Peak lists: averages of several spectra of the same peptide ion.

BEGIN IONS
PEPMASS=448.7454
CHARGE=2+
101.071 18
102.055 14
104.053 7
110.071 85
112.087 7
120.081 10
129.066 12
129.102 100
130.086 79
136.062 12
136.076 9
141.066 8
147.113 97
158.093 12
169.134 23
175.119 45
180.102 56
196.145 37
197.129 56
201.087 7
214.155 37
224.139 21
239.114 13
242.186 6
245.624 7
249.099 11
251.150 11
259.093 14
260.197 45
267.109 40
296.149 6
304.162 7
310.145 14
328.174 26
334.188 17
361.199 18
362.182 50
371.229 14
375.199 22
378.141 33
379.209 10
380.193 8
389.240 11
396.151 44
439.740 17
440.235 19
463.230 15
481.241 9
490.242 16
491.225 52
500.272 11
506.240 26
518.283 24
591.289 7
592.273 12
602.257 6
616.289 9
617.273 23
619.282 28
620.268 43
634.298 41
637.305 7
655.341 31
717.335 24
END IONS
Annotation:
147.113 → y1 +K
260.197 → y2 +L
389.240 → y3 +E
518.283 → y4 +E
655.341 → y5 +H
328.174 → y5^2+
379.209 → b3 +QLH
129.102 → y1-H2O
130.086 → y1-NH3
242.186 → y2-H2O
371.229 → y3-H2O
500.272 → y4-H2O
224.139 → b2-H2O
361.199 → b3-H2O
362.182 → b3-NH3
490.242 → b4-H2O
491.225 → b4-NH3
245.624 → b4-H2O^2+
619.282 → b5-H2O
620.268 → b5-NH3
310.145 → b5-H2O^2+
101.071 → a1
214.155 → a2
439.740 → precursor-H2O^2+
440.235 → precursor-NH3^2+
239.114 → int HE-CO
249.099 → int HE-H2O
251.150 → int LH
259.093 → int EE
267.109 → int HE
378.141 → int HEE-H2O
380.193 → int LHE
396.151 → int HEE
102.055 → Imm-E
110.071 → Imm-H
Candidate peptides:
1. QLHEELK | 99%
Modifications: none
Chemical formula: C39H65N11O13
Calculated monoisotopic mass: 895.4763 Da
Share of listed intensity explained: 67%
Order taken from the database: Q1-L2

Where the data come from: The sample analysed here came from Escherichia coli. Precursors were fragmented using HCD.